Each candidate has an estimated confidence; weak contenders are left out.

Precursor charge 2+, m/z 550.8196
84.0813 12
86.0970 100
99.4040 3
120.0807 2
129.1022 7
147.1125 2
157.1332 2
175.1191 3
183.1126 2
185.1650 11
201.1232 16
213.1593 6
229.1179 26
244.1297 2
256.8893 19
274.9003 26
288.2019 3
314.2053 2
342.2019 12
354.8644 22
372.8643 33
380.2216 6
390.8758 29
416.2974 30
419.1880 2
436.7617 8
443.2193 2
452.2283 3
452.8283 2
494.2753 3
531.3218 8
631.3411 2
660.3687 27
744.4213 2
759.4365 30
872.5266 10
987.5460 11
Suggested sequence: LDIVEDIRK (confidence 0.99)
Chemical formula: C48H85N13O16
Monoisotopic mass: 1099.6237 Da
Error: +0.8 ppm
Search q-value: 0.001
Precursor neutral mass: 1099.625 Da
Order not shown by the fragments: I7-R8
Fragment annotation: L/I immonium at 86.0970; y_3 at 416.2974; y_6 at 759.4365; y_5 at 660.3687; b_2 at 229.1179; a_2 at 201.1232; b_3 at 342.2019; K-NH3 immonium at 84.0813; y_8 at 987.5460; internal IV-CO at 185.1650; y_7 at 872.5266; y_7²⁺ at 436.7617; y_4 at 531.3218; y_1-H2O at 129.1022; y_6²⁺ at 380.2216; internal IV at 213.1593; y_8²⁺ at 494.2753; y_1 at 147.1125; a_3 at 314.2053

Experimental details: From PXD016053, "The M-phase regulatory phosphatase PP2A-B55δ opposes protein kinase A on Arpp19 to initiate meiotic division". Sample species: Xenopus laevis. Proteins were proteolysed with trypsin. Instrument of acquisition: Q Exactive Plus.